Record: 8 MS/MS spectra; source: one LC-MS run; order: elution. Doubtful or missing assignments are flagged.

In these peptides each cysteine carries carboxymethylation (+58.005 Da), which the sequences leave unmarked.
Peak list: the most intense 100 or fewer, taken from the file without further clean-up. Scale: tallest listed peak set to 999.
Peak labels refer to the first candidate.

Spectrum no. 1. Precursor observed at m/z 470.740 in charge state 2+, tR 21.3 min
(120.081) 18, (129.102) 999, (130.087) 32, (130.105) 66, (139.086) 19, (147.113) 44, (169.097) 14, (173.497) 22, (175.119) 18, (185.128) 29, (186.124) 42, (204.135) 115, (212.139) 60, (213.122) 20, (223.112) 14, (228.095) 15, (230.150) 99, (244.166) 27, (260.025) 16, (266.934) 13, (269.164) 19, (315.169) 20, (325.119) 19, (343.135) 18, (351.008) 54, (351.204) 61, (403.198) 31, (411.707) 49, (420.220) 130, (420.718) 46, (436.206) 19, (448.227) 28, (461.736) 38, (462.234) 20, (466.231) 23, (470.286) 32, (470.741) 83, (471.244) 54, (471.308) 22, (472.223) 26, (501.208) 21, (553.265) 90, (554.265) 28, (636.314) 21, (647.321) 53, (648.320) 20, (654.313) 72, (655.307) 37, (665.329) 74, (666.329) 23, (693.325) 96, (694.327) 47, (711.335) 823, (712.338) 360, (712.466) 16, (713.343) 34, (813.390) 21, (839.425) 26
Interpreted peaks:
147.113,y1 +K
204.135,y2 +G
351.204,y3 +F
466.231,y4 +S(fo)
553.265,y5 +S
654.313,y6 +T
711.335,y7 +G
839.425,y8 +K
420.220,y8(2+)
230.150,b2 +TK
129.102,y1-18
130.087,y1-17
186.124,y2-18
448.227,y4-18
693.325,y7-18
411.707,y8-17(2+)
212.139,b2-18
213.122,b2-17
269.164,b3-18
461.736,precursor-18(2+)
470.741,precursor(2+)
120.081,imm(F)
130.105,y1-18 M+1
420.718,y8(2+) M+1
462.234,precursor-18(2+) M+1
471.244,precursor(2+) M+1
554.265,y5 M+1
694.327,y7-18 M+1
712.338,y7 M+1
713.343,y7 M+2
Peptide: TKGTSS(fo)FGK [probable]

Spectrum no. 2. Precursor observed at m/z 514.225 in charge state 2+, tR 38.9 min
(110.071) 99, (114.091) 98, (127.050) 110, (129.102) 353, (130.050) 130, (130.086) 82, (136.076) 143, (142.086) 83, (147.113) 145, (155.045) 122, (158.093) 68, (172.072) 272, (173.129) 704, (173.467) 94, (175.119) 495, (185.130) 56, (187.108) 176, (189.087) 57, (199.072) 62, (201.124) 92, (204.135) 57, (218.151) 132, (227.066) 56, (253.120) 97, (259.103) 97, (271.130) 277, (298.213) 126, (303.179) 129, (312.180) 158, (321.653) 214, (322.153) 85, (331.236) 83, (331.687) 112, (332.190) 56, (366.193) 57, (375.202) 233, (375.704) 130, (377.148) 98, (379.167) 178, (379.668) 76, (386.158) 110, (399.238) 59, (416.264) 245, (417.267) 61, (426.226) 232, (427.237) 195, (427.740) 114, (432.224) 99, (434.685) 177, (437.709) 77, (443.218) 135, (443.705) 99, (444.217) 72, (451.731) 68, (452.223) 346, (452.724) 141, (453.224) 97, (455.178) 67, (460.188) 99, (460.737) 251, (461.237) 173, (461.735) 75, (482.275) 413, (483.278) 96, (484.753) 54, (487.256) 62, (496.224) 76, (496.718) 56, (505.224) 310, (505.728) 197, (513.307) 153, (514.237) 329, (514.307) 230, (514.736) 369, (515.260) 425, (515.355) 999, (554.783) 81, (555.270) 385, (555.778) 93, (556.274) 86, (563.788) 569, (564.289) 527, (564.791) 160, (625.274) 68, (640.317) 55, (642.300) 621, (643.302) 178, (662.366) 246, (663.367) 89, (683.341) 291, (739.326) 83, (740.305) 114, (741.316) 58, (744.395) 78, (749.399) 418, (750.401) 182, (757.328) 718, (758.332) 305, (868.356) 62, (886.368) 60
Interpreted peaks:
175.119,y1 +R
312.180,y2 +H
426.226,y3 +N
555.270,y4 +E
642.300,y5 +S
321.653,y5(2+)
757.328,y6 +D
379.167,y6(2+)
886.368,y7 +E
142.086,b1 +(fo)-L
271.130,b2 +E
386.158,b3 +D
158.093,y1-17
625.274,y5-17
739.326,y6-18
740.305,y6-17
868.356,y7-18
434.685,y7-18(2+)
253.120,b2-18
455.178,b4-18
114.091,a1
505.224,precursor-18(2+)
110.071,imm(H)
322.153,y5(2+) M+1
379.668,y6(2+) M+1
505.728,precursor-18(2+) M+1
556.274,y4 M+1
643.302,y5 M+1
758.332,y6 M+1
Peptide: (fo)-LEDSENHR [probable]

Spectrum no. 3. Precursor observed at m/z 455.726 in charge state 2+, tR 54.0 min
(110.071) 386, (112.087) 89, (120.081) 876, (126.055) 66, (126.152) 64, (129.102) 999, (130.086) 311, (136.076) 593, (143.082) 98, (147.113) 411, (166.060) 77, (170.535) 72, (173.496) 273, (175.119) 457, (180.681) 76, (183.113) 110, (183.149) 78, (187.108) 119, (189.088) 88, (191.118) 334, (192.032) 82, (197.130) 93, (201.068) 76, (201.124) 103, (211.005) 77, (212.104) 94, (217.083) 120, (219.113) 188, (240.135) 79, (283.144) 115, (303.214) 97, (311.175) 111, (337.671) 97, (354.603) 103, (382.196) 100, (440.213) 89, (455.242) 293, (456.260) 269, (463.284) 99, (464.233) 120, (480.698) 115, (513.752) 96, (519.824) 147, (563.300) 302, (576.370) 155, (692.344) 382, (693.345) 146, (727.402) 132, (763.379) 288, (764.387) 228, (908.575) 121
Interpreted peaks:
175.119,y1 +R
303.214,y2 +K
464.233,y3 +C
563.300,y4 +V
692.344,y5 +E
763.379,y6 +A
382.196,y6(2+)
219.113,b2 +FA
337.671,y5-18(2+)
191.118,a2
112.087,imm(R-17)
120.081,imm(F)
693.345,y5 M+1
764.387,y6 M+1
Peptide: FAEVCKR [secure]

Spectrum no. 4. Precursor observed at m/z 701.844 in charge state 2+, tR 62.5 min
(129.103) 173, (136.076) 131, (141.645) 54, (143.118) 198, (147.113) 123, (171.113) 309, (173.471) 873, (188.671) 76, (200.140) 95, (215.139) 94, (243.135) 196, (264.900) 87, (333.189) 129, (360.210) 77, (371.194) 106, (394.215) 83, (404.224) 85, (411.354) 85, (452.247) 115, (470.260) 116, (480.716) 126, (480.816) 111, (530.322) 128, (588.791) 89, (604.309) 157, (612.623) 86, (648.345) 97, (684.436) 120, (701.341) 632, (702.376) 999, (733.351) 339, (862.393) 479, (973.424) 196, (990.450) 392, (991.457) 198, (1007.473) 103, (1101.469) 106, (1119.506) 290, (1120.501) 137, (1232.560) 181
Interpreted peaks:
333.189,y3 +ASR
404.224,y4 +A
604.309,y6 +T(fo)A
733.351,y7 +E
862.393,y8 +E
990.450,y9 +Q
1119.506,y10 +E
171.113,b2 +AV
973.424,y9-17
1101.469,y10-18
143.118,a2
215.139,internal LE-28
243.135,internal LE
371.194,internal LEQ
470.260,internal VLEQ
991.457,y9 M+1
1120.501,y10 M+1
Peptide: AVLEQEET(fo)AAASR [probable]

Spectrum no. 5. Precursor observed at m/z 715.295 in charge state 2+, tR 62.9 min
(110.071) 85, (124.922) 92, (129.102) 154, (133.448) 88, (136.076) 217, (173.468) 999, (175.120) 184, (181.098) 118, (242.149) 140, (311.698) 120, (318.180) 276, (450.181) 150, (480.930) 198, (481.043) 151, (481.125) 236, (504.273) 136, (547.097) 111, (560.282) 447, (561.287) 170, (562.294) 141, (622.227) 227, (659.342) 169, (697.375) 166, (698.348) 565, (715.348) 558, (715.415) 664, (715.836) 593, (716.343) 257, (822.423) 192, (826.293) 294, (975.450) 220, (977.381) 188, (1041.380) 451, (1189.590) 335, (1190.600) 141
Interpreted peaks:
175.120,y1 +R
450.181,y4 +GCG
622.227,y6 +GN(deam)
826.293,y8 +GM(ox)
1041.380,y10 +SQ
318.180,b3 +GFI
977.381,y10-64
Peptide: GFIASQGM(ox)GN(deam)GCGR [probable]

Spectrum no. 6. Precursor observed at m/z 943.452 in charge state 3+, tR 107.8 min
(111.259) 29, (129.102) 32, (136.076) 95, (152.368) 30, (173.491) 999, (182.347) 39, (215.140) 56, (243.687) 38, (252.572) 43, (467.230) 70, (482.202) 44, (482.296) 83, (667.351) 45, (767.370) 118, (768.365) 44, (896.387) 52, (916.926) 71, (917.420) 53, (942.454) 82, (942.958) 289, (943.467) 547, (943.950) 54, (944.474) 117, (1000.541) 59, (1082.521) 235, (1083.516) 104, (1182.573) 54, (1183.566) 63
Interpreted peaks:
467.230,y3 +YER
767.370,y6 +NSV
1082.521,y9 +SDI
1182.573,b11
916.926,b17(2+)
215.140,a2
136.076,imm(Y)
917.420,b17(2+) M+1
1083.516,y9 M+1
Peptide: EILSNLHNSSSDVSYVSDINSVYER selected as M+1 [uncertain]

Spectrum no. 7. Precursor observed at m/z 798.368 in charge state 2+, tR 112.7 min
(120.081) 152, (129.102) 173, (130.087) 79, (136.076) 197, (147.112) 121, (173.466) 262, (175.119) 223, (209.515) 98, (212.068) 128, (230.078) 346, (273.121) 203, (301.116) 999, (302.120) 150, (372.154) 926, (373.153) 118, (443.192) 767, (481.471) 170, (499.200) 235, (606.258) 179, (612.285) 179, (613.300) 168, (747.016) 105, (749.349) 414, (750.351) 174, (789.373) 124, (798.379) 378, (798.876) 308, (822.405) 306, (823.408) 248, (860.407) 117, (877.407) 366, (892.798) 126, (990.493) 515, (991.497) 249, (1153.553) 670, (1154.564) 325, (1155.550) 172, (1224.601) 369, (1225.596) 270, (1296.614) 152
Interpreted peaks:
175.119,y1 +R
499.200,y3 +CY
612.285,y4 +L
749.349,y5 +H
877.407,y6 +Q
990.493,y7 +L
1153.553,y8 +Y
1224.601,y9 +A
230.078,b2 +(fo)-SN
301.116,b3 +A
372.154,b4 +A
443.192,b5 +A
606.258,b6 +Y
212.068,b2-18
273.121,a3
789.373,precursor-18(2+)
136.076,imm(Y)
302.120,b3 M+1
750.351,y5 M+1
991.497,y7 M+1
1154.564,y8 M+1
1225.596,y9 M+1
Peptide: (fo)-SNAAAYLQHLCYR [probable]

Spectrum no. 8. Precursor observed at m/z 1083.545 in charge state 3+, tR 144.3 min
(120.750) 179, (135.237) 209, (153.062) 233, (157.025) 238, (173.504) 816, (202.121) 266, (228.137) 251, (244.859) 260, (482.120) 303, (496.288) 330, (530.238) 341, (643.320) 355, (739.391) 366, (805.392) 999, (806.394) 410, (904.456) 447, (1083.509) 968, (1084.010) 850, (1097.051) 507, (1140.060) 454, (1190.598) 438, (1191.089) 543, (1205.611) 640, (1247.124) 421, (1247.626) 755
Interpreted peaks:
496.288,y4
805.392,y7 +GHD
904.456,y8 +V
1205.611,y11 +STL
1140.060,y21(2+)
1190.598,y22(2+) +T
1247.124,y23(2+) +L
228.137,b2 +IN
643.320,b5 +TQW
739.391,b6-17
530.238,internal NTQW
806.394,y7 M+1
1191.089,y22(2+) M+1
1247.626,y23(2+) M+1
Peptide: INTQWLLTS(fo)GTTEANAWKSTLVGHDTFTK [outside chance]; or INTQWLLTSGT(fo)TEANAWKSTLVGHDTFTK [outside chance]; or INTQWLLTSGTT(fo)EANAWKSTLVGHDTFTK [outside chance]; or INTQWLLTSGTTEANAWK(fo)STLVGHDTFTK [outside chance]

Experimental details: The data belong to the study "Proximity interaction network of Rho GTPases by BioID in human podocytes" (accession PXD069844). The origin of the sample is Homo sapiens. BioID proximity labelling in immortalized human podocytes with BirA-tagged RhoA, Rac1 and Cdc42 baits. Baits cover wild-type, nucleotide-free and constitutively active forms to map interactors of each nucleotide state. Experimental condition: material: immortalized podocytes, streptavidin pulldown; treatment: BioID bait Rac1; genotype: nucleotide-free mutant. The digesting enzyme was trypsin. Spectrometer: Orbitrap Fusion.